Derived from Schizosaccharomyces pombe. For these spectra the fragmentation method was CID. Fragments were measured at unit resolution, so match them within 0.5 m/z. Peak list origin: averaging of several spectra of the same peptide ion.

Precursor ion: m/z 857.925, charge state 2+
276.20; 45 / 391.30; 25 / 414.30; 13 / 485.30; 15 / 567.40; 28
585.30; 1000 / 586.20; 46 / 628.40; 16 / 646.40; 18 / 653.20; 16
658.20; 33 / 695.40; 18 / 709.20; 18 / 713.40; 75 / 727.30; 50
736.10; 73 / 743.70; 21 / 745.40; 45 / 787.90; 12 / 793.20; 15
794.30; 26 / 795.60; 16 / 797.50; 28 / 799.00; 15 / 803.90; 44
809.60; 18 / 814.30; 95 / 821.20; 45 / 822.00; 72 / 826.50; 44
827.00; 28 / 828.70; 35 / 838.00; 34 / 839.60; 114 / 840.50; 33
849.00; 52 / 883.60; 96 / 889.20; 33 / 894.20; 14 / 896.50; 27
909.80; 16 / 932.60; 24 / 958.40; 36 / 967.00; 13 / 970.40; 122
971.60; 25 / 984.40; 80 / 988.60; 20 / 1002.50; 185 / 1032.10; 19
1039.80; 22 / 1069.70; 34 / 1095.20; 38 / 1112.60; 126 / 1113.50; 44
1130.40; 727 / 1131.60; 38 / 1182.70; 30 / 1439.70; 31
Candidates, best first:
- DGTC(+57.02)VLVSGLQPPDTR, 99%
PTMs: carbamidomethylation on C4; Share of listed intensity explained: 72%; Protein match: Vacuolar protein sorting/targeting protein 10 (vps10, O42930); Protein's organism: Schizosaccharomyces pombe
Peak annotations:
- y2, 276.20
- y3, 391.30
- y5, 585.30
- y6, 713.40
- y7, 826.50
- y8, 883.60
- y9, 970.40
- y10, 1069.70
- y11, 1182.70
- b7, 745.40
- b10, 1002.50
- b11, 1130.40
- b14, 1439.70
- y5-H2O, 567.40
- b7-H2O, 727.30
- b8-H2O, 814.30
- b11-H2O, 1112.60
- parent-H2O++, 849.00
- y5 iso1, 586.20
- y9 iso1, 971.60
- b11 iso1, 1131.60